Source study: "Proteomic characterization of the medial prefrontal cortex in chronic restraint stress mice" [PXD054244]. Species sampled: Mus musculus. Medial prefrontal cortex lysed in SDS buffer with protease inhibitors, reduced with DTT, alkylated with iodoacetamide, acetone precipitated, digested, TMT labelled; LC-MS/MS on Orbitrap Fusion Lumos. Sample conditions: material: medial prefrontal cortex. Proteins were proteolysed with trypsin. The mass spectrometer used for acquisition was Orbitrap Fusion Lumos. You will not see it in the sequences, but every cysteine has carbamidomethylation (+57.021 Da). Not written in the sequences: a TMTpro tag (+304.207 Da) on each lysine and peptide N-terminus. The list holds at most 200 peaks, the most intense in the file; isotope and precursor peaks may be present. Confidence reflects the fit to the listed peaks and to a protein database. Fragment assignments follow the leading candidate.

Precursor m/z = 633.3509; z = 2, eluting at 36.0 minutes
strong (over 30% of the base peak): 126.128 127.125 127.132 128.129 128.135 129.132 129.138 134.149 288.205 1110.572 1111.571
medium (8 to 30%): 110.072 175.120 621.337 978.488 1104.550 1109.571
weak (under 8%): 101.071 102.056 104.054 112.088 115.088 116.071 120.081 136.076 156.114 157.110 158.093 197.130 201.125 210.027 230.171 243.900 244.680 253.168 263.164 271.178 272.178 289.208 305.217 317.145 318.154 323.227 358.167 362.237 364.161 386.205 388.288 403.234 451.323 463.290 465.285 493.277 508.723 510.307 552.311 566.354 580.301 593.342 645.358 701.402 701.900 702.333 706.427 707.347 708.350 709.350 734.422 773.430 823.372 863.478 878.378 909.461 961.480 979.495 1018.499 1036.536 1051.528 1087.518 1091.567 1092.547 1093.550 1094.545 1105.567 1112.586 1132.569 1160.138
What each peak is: 175.120 = y1, 288.205 = y2, 403.234 = y3, 645.358 = y5, 773.430 = y6, 362.237 = b1, 493.277 = b2, 621.337 = b3, 734.422 = b4, 863.478 = b5, 978.488 = b6, 1091.567 = b7, 157.110 = y1-H2O, 158.093 = y1-NH3, 271.178 = y2-NH3, 386.205 = y3-NH3, 961.480 = b6-NH3, 465.285 = a2, 593.342 = a3, 706.427 = a4, 101.071 = Imm-Q, 102.056 = Imm-E, 104.054 = Imm-M, 112.088 = Imm-R-NH3, 305.217 = cleaved tag, 126.128 = reporter, 127.125 = reporter, 127.132 = reporter, 128.129 = reporter, 128.135 = reporter, 129.132 = reporter, 129.138 = reporter, 134.149 = reporter, 272.178 = y2-NH3 isotope, 289.208 = y2 isotope, 979.495 = b6 isotope
Leading candidate: GMQLEDLR
Confidence in the match: confident
Elemental formula: C47[13C]7H93N13[15N]2O17S
Monoisotopic mass: 1264.6770 Da
Mass error: +8.1 ppm
Share of listed intensity explained: 77%
Bonds covered: 7 of 7
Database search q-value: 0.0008
Protein: NF-kappa-B essential modulator (Ikbkg, O88522)
Species: Mus musculus
Stretches of unproven order: none